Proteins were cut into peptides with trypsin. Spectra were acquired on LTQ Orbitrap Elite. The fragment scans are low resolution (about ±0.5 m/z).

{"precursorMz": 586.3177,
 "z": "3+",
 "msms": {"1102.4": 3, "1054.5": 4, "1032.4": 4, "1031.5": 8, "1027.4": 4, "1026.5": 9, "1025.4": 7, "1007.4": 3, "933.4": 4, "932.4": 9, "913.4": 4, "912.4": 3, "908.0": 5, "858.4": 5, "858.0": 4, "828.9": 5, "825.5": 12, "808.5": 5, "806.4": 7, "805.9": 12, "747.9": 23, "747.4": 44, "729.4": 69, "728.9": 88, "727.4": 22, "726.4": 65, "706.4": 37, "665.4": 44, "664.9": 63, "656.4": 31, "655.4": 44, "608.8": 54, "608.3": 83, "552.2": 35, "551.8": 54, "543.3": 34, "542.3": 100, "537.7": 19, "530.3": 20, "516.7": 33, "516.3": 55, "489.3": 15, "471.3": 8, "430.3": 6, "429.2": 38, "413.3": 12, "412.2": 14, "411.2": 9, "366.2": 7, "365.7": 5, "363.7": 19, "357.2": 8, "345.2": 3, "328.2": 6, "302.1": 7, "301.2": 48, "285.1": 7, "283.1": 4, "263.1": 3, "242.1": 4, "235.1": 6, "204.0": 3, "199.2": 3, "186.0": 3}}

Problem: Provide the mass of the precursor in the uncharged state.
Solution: Taking the proton mass 1.00728 off the m/z and then multiplying by 3 gives 1755.931 Da.

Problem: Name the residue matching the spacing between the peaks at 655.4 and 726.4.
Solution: Measured gap 71.0 versus residue mass 71.0: a match to alanine (A).

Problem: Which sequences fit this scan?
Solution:
  GKGNPEYWVALIQPGK (99%)

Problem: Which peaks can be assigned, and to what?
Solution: 204.0 = y2, 283.1 = y3-18, 301.2 = y3, 328.2 = y6^2, 357.2 = b4, 363.7 = y7^2, 411.2 = y4-18, 412.2 = y4-17, 429.2 = y4, 430.3 = y4 isotope, 516.3 = b9^2, 542.3 = y5, 543.3 = y5 isotope, 551.8 = b10^2, 608.3 = b11^2, 655.4 = y6, 664.9 = b12^2, 726.4 = y7, 727.4 = y7 isotope, 728.9 = b13^2, 805.9 = b15^2, 808.5 = y8-17, 825.5 = y8, 932.4 = b8, 933.4 = b8 isotope, 1031.5 = b9, 1032.4 = b9 isotope

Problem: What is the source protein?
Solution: Large ribosomal subunit protein uL16 (rplP, A0A1E7YQN8), residues 86 to 101.

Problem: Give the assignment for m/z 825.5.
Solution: The signal at m/z 825.5 corresponds to y8, namely the last 8 residues (VALIQPGK), charge 1+.